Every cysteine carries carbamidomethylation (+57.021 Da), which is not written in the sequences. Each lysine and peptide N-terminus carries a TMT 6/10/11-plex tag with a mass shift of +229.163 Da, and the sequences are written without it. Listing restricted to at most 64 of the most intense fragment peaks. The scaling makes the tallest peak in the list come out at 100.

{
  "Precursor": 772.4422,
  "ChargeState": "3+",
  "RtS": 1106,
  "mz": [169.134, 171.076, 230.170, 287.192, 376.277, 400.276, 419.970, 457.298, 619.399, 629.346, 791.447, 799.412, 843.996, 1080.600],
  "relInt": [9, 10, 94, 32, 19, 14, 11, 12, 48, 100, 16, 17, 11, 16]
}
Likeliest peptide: GLGGDP(ox)GP(ox)VGVKGDSGVK
Probability: 40%
Other candidates: something else 60%
Observed mass: 2314.305 Da
Annotated peaks: 376.28 is y1, 619.40 is y4, 791.45 is y6, 844.00 is y13++, 287.19 is b1, 400.28 is b2, 457.30 is b3, 629.35 is b5, 799.41 is b7, 171.08 is int(P(ox)G), 230.17 is whole tag

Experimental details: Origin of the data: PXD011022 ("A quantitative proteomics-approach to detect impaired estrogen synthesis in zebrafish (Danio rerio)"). Sample source (organism): Danio rerio. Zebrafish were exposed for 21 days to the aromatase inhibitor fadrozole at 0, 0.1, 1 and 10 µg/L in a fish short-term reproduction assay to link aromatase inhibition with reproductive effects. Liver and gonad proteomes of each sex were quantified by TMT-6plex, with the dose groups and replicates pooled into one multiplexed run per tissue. Sample details: material: testis; time: 21 days exposure. The proteins were cleaved with trypsin. Spectra were acquired on Q Exactive.